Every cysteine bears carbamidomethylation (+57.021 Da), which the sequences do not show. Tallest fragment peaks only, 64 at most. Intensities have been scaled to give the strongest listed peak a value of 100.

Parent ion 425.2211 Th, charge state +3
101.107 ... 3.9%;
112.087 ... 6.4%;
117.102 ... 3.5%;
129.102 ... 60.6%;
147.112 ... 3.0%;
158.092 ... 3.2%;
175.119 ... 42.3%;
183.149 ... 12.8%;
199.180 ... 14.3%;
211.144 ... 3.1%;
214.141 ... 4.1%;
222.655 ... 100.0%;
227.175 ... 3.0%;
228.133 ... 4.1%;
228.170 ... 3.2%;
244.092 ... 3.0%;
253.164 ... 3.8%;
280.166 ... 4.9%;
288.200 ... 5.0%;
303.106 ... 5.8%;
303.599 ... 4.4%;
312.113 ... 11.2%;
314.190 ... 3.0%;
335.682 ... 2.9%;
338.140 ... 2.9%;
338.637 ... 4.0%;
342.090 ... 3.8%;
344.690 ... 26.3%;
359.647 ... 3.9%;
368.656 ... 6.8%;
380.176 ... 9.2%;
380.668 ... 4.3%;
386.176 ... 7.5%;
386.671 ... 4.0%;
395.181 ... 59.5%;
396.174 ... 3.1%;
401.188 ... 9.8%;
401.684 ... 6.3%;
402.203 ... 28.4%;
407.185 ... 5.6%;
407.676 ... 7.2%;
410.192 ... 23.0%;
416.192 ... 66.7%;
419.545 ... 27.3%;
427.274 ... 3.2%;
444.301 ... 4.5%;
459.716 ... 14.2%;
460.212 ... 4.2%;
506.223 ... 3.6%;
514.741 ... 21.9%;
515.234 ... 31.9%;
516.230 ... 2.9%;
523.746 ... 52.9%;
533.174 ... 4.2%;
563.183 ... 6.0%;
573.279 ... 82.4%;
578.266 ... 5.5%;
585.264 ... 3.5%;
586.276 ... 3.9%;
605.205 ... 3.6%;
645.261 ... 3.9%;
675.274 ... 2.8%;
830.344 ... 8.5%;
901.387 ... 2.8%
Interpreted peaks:
101.107 → a1
112.087 → imm. R-NH3
158.092 → y1-NH3
175.119 → y1
211.144 → b2-NH3
214.141 → y3-NH3 2+
222.655 → y3 2+
228.133 → internal VQ
228.170 → b2
244.092 → internal QD
280.166 → y4 2+
314.190 → y2-NH3
335.682 → y5-H2O 2+
344.690 → y5 2+
402.203 → y6 2+
419.545 → parent-NH3 3+
427.274 → y3-NH3
444.301 → y3
459.716 → y7 2+
514.741 → y8-H2O 2+
515.234 → y8-NH3 2+
523.746 → y8 2+
573.279 → y9 2+
586.276 → b5
830.344 → b7
First choice: KVQDDEDLRR
Reliability: 99%
Modified residues: none; Calculated monoisotopic mass: 1272.6422 Da; Precursor mass error: -0.6 ppm; Share of listed intensity explained: 55%; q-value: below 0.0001; Source protein: MI domain-containing protein (AXG93_960s1220, A0A176VG49); Location: 800-809; Order taken from the database: L8-R9

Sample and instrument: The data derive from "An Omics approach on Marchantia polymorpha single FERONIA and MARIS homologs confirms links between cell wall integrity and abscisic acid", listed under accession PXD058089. The sample was taken from Marchantia polymorpha. Experimental condition: run type: fraction series; material: thallus with rhizoids; pooled conditions: Tak-1, Tak-2, Mpfer-1, Mpmri-1; extract: strong cation exchange fractionation; fraction: SCX fraction 8. The proteins were cleaved with trypsin. Instrument: Q Exactive Plus (fragmentation by HCD).